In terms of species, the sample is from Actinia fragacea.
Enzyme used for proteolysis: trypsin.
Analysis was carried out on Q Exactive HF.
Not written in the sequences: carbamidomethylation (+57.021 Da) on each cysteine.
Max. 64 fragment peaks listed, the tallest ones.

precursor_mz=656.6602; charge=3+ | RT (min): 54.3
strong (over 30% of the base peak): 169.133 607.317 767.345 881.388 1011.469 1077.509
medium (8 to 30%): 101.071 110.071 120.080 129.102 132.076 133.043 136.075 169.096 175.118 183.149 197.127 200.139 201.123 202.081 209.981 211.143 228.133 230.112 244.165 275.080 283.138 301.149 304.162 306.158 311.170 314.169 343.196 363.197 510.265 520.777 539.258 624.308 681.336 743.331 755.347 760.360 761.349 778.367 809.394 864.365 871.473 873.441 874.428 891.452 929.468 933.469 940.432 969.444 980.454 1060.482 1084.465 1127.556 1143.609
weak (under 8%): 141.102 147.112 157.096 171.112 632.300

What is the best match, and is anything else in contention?
LGTNYTQLPVNCPFSTR
Reliability: confident, 99%

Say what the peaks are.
[(607.317, "y5"), (881.388, "y7"), (1077.509, "y9"), (169.133, "int PV-CO"), (767.345, "y6"), (539.258, "y9^2"), (778.367, "b7"), (891.452, "b8"), (175.118, "y1"), (980.454, "y8"), (311.170, "int PVN"), (120.080, "imm F"), (760.360, "b7-H2O"), (230.112, "int TQ"), (197.127, "int PV"), (244.165, "a3"), (133.043, "imm C(cam)"), (510.265, "y4"), (211.143, "int LP"), (343.196, "int TQL"), (873.441, "b8-H2O"), (363.197, "y3"), (136.075, "imm Y"), (304.162, "y5^2"), (1060.482, "y9-NH3"), (761.349, "b7-NH3"), (101.071, "imm Q"), (183.149, "int LP-CO"), (874.428, "b8-NH3"), (864.365, "y7-NH3"), (275.080, "int NC"), (632.300, "b6-H2O"), (171.112, "b2")]

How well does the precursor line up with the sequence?
The calculated m/z equals 656.6596; accordingly, the error equals +0.8 ppm.

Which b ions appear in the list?
b2, b7 and b8.

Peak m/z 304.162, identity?
m/z 304.162 is assigned as y5^2, that is, the last 5 residues (PFSTR), charge 2+.

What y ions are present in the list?
y1, y3, y4, y5, y6, y7, y8 and y9.